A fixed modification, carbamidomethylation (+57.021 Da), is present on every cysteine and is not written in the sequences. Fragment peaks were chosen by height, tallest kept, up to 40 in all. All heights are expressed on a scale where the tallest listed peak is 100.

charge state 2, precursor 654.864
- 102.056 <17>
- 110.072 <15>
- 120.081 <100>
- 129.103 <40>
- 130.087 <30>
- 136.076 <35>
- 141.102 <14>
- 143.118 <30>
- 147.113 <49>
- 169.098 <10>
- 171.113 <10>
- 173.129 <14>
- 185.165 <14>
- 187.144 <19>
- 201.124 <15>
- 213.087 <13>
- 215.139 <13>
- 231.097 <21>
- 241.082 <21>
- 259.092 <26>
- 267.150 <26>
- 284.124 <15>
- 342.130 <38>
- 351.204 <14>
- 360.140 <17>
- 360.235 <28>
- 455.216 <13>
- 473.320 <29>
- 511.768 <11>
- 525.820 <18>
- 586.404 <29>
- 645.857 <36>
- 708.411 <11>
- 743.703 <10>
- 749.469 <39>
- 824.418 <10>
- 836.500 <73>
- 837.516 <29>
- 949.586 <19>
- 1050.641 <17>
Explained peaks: 147.113: y1, 360.235: y3, 473.320: y4, 586.404: y5, 749.469: y6, 836.500: y7, 949.586: y8, 1050.641: y9, 525.820: y9++, 259.092: b2, 360.140: b3, 129.103: y1-H2O, 130.087: y1-NH3, 241.082: b2-H2O, 342.130: b3-H2O, 455.216: b4-H2O, 102.056: a1, 231.097: a2, 645.857: precursor-H2O++, 143.118: internal LG-CO, 171.113: internal LG, 173.129: internal LS-CO, 187.144: internal TL-CO, 201.124: internal LS, 215.139: internal TL, 136.076: Imm-Y
Assignment: EETLSYLLGRK (99%)
Matched intensity: 70%
Organism: Homo sapiens
Residues the ladder does not order: G9-R10

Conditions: In terms of species, the sample is from Homo sapiens. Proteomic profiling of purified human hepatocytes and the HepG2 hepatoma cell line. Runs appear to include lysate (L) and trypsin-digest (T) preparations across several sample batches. Sample conditions: method: Q Exactive, LC-MS/MS. Fragmentation type: HCD.